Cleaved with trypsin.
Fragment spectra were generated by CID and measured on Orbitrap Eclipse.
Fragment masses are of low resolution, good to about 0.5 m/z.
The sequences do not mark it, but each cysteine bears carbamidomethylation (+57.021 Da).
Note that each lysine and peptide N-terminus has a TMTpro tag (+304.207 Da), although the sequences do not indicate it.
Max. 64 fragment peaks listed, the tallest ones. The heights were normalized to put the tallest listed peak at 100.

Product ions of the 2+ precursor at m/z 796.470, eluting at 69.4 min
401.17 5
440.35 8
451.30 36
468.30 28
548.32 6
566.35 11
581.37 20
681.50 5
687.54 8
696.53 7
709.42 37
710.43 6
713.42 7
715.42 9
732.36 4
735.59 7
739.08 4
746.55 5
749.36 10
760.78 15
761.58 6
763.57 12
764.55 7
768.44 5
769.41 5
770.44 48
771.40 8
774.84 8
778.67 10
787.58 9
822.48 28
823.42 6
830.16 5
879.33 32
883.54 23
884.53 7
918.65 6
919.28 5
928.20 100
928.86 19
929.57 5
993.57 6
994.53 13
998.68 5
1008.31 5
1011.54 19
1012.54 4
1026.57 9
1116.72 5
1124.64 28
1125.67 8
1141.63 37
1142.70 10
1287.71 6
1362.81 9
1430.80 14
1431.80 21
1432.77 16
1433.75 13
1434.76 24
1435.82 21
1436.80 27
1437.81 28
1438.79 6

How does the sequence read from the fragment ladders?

Precursor (2+) at m/z 796.470: neutral mass 1590.925 Da.

y-ion ladder, read starting at the C-terminus, from H2O plus a proton (19.018):
y1 451.30: +432.28 = K(+304.21)
y2 566.35: +115.05 = D
y3 713.42: +147.07 = F
y4 770.44: +57.02 = G
y5 883.54: +113.10 = L/I
y6 1011.54: +128.00 = Q
y7 1124.64: +113.10 = L/I
Taking the last y ion from MH+ leaves 467.29 = Y with the terminal +304.21

b ladder as read from the N-terminus, with a proton (1.007) as the base:
b1 468.30: +467.29 = Y with the terminal +304.21
b2 581.37: +113.07 = L/I
b3 709.42: +128.05 = Q
b4 822.48: +113.06 = L/I
b5 879.33: +56.85 = G
b6 1026.57: +147.24 = F
b7 1141.63: +115.06 = D
Subtract the last b ion from the whole peptide (MH+, less water): 432.29 = K(+304.21)

The peptide comes out as YIQIGFDK, calculated mass 1590.927 Da. The masses do not tell L from I, so that choice is not read from the ladders.

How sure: secure
Fragment assignments: a1 = 440.35, y1 = 451.30, b1 = 468.30, y2-H2O = 548.32, y2 = 566.35, b2 = 581.37, a3 = 681.50, b3 = 709.42, b3 iso1 = 710.43, y3 = 713.42, y4 = 770.44, y4 iso1 = 771.40, p-H2O++ = 787.58, b4 = 822.48, b4 iso1 = 823.42, b5 = 879.33, y5 = 883.54, y5 iso1 = 884.53, y6-H2O = 993.57, y6-NH3 = 994.53, a6 = 998.68, y6 = 1011.54, y6 iso1 = 1012.54, b6 = 1026.57, y7 = 1124.64, y7 iso1 = 1125.67, b7 = 1141.63, b7 iso1 = 1142.70